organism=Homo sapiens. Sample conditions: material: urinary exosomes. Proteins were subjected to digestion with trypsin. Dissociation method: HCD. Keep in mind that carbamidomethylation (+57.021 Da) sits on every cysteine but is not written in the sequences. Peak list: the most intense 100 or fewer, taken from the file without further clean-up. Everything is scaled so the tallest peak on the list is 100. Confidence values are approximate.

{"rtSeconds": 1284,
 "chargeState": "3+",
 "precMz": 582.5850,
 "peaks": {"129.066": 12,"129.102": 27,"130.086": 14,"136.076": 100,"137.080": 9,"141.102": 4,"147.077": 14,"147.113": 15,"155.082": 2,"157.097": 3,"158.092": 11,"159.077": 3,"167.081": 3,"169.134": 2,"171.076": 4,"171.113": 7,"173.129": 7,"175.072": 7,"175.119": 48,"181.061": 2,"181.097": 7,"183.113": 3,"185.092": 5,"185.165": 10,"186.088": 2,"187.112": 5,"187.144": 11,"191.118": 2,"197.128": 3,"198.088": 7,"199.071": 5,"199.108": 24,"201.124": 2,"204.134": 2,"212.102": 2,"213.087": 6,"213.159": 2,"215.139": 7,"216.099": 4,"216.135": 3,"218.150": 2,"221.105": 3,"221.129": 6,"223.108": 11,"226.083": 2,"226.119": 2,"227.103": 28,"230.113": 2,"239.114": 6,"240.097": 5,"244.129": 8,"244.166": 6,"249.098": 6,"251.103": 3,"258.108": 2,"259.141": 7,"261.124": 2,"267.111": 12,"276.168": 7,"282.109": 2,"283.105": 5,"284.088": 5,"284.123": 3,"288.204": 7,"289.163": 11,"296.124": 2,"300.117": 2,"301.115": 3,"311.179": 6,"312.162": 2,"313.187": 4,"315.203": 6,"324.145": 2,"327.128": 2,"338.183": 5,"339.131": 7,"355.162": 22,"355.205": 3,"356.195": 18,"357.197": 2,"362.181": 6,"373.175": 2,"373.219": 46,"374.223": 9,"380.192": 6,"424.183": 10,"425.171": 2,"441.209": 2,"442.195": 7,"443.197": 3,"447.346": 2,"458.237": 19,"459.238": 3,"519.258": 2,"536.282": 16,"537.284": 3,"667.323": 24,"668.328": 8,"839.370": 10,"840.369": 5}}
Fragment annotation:
  175.119 y1
  276.168 y2
  373.219 y3
  187.112 y3(2+)
  536.282 y4
  667.323 y5
  839.370 y7
  175.072 b2
  158.092 y1-NH3
  259.141 y2-NH3
  355.205 y3-H2O
  356.195 y3-NH3
  519.258 y4-NH3
  147.077 a2
  244.129 a3
  157.097 int(SP-CO)
  167.081 int(SP-H2O)
  171.113 int(PT-CO)
  181.097 int(PT-H2O)
  185.092 int(SP)
  186.088 int(QG)
  198.088 int(QS-H2O)
  199.108 int(PT)
  216.099 int(QS)
  223.108 int(SY-CO)
  227.103 int(PE)
  230.113 int(EQ-CO)
  240.097 int(EQ-H2O)
  251.103 int(SY)
  258.108 int(EQ)
  261.124 int(YP)
  301.115 int(QGD)
  355.162 int(PEQ)
  442.195 int(SPEQ)
  136.076 Y immonium
  137.080 Y immonium isotope
  357.197 y3-NH3 isotope
  374.223 y3 isotope
  443.197 int(SPEQ) isotope
  537.284 y4 isotope
  668.328 y5 isotope
  840.369 y7 isotope
Match: SSPEQSYQGDMYPTR (confident)
Mods: none | Matched intensity: 61% | Bonds covered: 7 of 14 | Residues the ladder does not order: P3-Q8, G9-D10